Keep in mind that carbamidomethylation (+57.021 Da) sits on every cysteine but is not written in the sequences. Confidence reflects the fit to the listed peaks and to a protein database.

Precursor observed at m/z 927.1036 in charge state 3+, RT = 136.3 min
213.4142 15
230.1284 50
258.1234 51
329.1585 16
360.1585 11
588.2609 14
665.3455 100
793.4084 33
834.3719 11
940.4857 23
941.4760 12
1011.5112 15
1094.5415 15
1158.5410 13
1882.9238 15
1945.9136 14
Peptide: WAASDFGVPDFLDSLM(ox)AFQPQQHR
Certainty: 0.90
PTMs: oxidation on M16
Precursor mass error: +1.1 ppm
Matched intensity: 87%
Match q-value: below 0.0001
Order not shown by the fragments: W1-A2, S4-V8, P9-L15, P20-R24
Assignments: 665.3455 -> y5, 793.4084 -> y6, 940.4857 -> y7, 1011.5112 -> y8, 1158.5410 -> y9, 1945.9136 -> y16, 258.1234 -> b2, 329.1585 -> b3, 834.3719 -> b8, 1094.5415 -> y9-CH4SO, 230.1284 -> a2, 588.2609 -> internal PDFLD

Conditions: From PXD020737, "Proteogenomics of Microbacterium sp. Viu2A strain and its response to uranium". Sample: Microbacterium sp. Sample conditions: strain: Viu2A. Proteolytic enzyme: trypsin. Acquisition was done on Q Exactive HF.